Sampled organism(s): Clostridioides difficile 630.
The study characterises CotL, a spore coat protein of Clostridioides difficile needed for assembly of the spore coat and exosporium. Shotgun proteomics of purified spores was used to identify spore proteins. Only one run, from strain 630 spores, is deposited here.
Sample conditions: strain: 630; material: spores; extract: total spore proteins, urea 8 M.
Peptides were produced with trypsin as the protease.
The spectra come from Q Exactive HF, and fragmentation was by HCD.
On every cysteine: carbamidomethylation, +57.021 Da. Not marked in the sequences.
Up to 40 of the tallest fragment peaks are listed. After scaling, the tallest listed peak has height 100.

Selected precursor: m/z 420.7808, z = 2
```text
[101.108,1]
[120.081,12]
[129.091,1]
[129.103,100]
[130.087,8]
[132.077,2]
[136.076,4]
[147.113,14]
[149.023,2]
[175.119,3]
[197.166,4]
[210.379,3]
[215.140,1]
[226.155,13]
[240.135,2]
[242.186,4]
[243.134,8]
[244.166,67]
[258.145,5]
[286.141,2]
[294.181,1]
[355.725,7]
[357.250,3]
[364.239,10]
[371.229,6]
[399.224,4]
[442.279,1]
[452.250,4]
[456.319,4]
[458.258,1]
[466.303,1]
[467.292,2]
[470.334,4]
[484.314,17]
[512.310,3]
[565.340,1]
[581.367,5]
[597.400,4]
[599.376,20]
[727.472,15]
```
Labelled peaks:
- y_1 +K, 147.113
- y_2 +P, 244.166
- y_3 +I, 357.250
- y_4 +L, 470.334
- y_5 +E, 599.376
- y_6 +K, 727.472
- y_6++, 364.239
- b_2 +IK, 242.186
- b_3 +E, 371.229
- b_4 +L, 484.314
- b_5 +I, 597.400
- y_1-H2O, 129.103
- y_1-NH3, 130.087
- y_2-H2O, 226.155
- y_5-H2O, 581.367
- y_6-NH3++, 355.725
- b_4-H2O, 466.303
- a_4, 456.319
- EL-CO internal, 215.140
- KE-H2O internal, 240.135
- EL internal, 243.134
- KE internal, 258.145
- imm K, 101.108
Proposed peptide: IKELIPK
Estimated confidence: moderate
Other contenders: LKEILPK (very low)
The sequence fits with Ile and with Leu.